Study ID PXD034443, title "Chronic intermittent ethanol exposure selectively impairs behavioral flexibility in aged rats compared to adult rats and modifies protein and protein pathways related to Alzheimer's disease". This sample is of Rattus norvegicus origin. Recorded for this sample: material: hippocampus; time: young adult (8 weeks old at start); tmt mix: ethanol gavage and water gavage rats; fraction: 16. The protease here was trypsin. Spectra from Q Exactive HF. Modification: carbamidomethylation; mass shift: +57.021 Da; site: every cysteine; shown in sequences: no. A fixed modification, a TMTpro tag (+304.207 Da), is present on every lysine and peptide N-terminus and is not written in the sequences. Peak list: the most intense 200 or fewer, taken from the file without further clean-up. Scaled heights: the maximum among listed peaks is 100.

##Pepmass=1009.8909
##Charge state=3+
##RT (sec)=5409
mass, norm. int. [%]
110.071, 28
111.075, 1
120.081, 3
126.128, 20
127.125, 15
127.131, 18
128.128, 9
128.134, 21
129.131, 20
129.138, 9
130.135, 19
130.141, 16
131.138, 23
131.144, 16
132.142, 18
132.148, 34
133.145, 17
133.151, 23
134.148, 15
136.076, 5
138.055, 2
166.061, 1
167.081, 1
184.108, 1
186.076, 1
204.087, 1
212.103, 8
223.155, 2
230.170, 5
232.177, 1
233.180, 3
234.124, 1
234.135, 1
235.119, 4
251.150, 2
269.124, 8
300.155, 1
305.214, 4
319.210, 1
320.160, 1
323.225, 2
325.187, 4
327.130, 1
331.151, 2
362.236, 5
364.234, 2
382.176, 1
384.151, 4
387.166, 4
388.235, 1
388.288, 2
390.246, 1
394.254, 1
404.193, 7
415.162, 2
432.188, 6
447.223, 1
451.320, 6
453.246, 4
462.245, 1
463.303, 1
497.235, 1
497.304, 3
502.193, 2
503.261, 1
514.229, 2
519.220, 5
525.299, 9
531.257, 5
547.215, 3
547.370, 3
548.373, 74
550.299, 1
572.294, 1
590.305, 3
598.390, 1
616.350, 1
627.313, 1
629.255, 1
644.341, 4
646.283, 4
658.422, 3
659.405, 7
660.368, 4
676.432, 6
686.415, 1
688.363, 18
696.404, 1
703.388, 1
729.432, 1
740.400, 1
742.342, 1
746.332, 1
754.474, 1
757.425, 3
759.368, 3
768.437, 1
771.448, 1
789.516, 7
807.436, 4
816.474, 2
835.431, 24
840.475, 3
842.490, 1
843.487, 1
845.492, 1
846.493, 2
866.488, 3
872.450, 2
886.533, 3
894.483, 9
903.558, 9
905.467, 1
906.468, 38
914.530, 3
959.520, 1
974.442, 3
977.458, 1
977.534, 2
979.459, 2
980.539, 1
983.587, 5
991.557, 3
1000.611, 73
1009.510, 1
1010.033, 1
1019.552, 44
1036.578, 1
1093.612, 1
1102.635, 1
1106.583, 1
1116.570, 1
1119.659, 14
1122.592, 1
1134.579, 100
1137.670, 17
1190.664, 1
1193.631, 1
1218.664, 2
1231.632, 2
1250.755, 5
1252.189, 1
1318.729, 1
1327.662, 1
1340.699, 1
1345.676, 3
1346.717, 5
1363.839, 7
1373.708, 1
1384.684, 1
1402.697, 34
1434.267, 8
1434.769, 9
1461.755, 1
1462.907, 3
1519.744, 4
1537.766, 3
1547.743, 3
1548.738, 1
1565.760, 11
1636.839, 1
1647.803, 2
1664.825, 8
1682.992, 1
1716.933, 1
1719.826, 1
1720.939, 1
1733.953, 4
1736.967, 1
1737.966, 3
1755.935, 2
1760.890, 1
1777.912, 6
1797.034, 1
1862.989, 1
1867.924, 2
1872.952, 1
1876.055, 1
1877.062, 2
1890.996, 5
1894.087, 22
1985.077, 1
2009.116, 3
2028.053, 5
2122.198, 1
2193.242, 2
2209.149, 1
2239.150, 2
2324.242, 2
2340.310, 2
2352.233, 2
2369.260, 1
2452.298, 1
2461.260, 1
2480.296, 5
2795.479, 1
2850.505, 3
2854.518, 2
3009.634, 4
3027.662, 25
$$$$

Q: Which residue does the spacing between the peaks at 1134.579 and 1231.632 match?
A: A residue mass of 97.053, that of proline (P), matches the observed gap of 97.053.

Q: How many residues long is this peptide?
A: 21 residues in total.

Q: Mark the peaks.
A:
1134.579 → b7
548.373 → y2
1000.611 → y6
1019.552 → b6
906.468 → b5
132.148 → tag reporter
1402.697 → b10
110.071 → immonium H
3027.662 → parent
835.431 → b4
131.138 → tag reporter
133.151 → tag reporter
1894.087 → y14
128.134 → tag reporter
126.128 → tag reporter
129.131 → tag reporter
130.135 → tag reporter
688.363 → b3
132.142 → tag reporter
127.131 → tag reporter
1137.670 → y7
133.145 → tag reporter
130.141 → tag reporter
131.144 → tag reporter
127.125 → tag reporter
134.148 → tag reporter
1565.760 → b11
129.138 → tag reporter
525.299 → b2
903.558 → y5
128.128 → tag reporter
212.103 → PN internal
1664.825 → b12
269.124 → PNG internal
659.405 → y3-NH3
789.516 → y4
1363.839 → y9
676.432 → y3
1777.912 → b13
451.320 → y1
432.188 → PNGY internal
2480.296 → b19
2028.053 → b15
136.076 → immonium Y
1250.755 → y8
983.587 → y6-NH3
362.236 → b1
531.257 → PNGYV internal
1890.996 → b14
644.341 → PNGYVL internal
807.436 → a4
660.368 → a3
305.214 → tag ion
325.187 → PNL internal
453.246 → PNLQ internal
384.151 → DPNG internal
235.119 → HP internal
2009.116 → y15
1537.766 → a11
658.422 → y3-H2O
120.081 → immonium F
1462.907 → y10
497.304 → a2
991.557 → a6
1345.676 → b9
1547.743 → b11-H2O
886.533 → y5-NH3
364.234 → LLH internal
2239.150 → b17
1877.062 → y14-NH3
2324.242 → a18
1231.632 → b8
1647.803 → b12-NH3
2352.233 → b18
2340.310 → y18
251.150 → LH internal
2193.242 → y17
223.155 → LH-CO internal
327.130 → DPN internal
1384.684 → b10-H2O
2122.198 → y16
184.108 → PN-CO internal
2452.298 → a19
320.160 → GYV internal
111.075 → immonium H isotope
1797.034 → y13
462.245 → LHPN internal
550.299 → PNLQP internal
1106.583 → a7
300.155 → AID internal
382.176 → YFA internal
447.223 → FAID internal
1548.738 → b11-H2O isotope
1682.992 → y12
463.303 → VLLH internal
1116.570 → b7-H2O
1636.839 → a12
1760.890 → b13-NH3
1327.662 → b9-H2O
1252.189 → y19 2+

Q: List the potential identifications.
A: GYYFAIDPNGYVLLHPNLQPK
Match confidence: confident
Competing matches: none found

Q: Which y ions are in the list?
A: y1, y2, y3, y4, y5, y6, y7, y8, y9, y10, y12, y13, y14, y15, y16, y17, y18 and y19.